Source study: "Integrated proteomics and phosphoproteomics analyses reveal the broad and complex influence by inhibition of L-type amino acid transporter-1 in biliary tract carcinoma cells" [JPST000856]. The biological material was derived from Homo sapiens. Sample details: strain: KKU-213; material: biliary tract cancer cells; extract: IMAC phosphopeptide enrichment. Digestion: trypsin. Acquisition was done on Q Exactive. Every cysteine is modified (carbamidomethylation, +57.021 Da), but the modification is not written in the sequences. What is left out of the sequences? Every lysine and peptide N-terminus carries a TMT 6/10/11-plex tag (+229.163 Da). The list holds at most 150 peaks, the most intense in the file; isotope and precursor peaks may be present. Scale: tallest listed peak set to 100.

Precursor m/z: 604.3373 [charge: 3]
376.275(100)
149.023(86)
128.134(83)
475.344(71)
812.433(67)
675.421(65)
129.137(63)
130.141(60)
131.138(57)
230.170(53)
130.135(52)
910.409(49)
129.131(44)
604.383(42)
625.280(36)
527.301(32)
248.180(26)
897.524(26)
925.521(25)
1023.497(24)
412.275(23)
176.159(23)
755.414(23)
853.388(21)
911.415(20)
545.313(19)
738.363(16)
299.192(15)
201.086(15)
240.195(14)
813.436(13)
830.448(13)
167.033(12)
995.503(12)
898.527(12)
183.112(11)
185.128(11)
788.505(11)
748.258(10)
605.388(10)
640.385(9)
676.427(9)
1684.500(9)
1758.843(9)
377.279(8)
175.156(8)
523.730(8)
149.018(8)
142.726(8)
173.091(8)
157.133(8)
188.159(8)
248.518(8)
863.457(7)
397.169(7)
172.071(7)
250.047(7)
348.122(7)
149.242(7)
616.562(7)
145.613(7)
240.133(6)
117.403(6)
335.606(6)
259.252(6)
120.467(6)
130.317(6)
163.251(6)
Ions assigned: 376.275 y1, 475.344 y2, 675.421 y4, 788.505 y5, 397.169 b1, 625.280 b3, 738.363 b4, 853.388 b5, 910.409 b6, 1023.497 b7, 412.275 b2-H3PO4, 527.301 b3-H3PO4, 640.385 b4-H3PO4, 755.414 b5-H3PO4, 812.433 b6-H3PO4, 925.521 b7-H3PO4, 995.503 a7, 157.133 internal IA-CO, 173.091 internal AE-CO, 185.128 internal IA, 201.086 internal AE, 230.170 cleaved tag, 128.134 reporter, 129.131 reporter, 129.137 reporter, 130.135 reporter, 130.141 reporter, 131.138 reporter, 377.279 y1 isotope, 676.427 y4 isotope, 813.436 b6-H3PO4 isotope, 911.415 b6 isotope
Top candidate: S[Phospho]LDLDGIIAEVK, 99%
Calculated mass: 1809.9895 Da | Precursor error: +0.3 ppm | Protein match: Keratin, type II cytoskeletal 7 (KRT7, P08729) | Taxon: Homo sapiens